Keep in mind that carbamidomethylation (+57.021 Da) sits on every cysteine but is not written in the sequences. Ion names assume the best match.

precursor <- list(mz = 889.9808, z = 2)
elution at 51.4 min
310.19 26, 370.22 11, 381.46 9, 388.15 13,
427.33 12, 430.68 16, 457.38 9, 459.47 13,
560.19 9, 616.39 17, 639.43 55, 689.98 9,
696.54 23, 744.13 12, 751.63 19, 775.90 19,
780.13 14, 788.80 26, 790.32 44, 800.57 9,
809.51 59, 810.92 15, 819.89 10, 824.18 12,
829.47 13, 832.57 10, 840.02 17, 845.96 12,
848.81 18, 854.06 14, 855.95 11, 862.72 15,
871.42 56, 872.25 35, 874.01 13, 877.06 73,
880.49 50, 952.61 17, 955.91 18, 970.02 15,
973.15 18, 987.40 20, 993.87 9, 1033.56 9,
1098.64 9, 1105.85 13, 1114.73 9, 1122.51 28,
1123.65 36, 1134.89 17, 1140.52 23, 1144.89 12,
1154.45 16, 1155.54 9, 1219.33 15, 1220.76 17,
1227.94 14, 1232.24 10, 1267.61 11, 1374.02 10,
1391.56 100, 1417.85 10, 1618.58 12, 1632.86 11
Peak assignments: 310.19 = y2 +YK; 639.43 = y5 +TID; 809.51 = y7 +GL; 880.49 = y8 +A; 1391.56 = y13; 696.54 = y13 2+; 388.15 = b4; 1140.52 = b12; 1632.86 = b16; 370.22 = b4-H2O; 952.61 = b10-H2O; 1122.51 = b12-H2O; 1123.65 = b12-NH3; 457.38 = a5
Peptide candidates:
1. TTNAPLTSIAGLTIDYK (99%)
Modifications: none; Monoisotopic mass: 1777.9462 Da; Mass error: +0.5 ppm; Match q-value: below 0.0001; Residues the ladder does not order: T1-A4, P5-I9, G11-L12, T13-D15

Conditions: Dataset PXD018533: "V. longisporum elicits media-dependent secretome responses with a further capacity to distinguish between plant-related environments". Organism: Verticillium longisporum. The study compares the secreted proteins (exoproteome) of the vascular plant pathogen Verticillium longisporum grown in different media, including non-plant media, pectin-rich simulated xylem medium and xylem sap extracted from Brassica napus. Pre-grown mycelium was shifted into each medium for four days, and supernatant proteins were analysed by gel-based label-free LC-MS/MS. Recorded for this sample: strain: Vl43; material: culture supernatant (exoproteome); medium: simulated xylem medium; time: 4 days in test medium after 4 days pre-culture. Enzymatic digestion was performed using trypsin. Which instrument and fragmentation? LTQ Orbitrap Velos and CID. The fragment scans are low resolution (about ±0.5 m/z).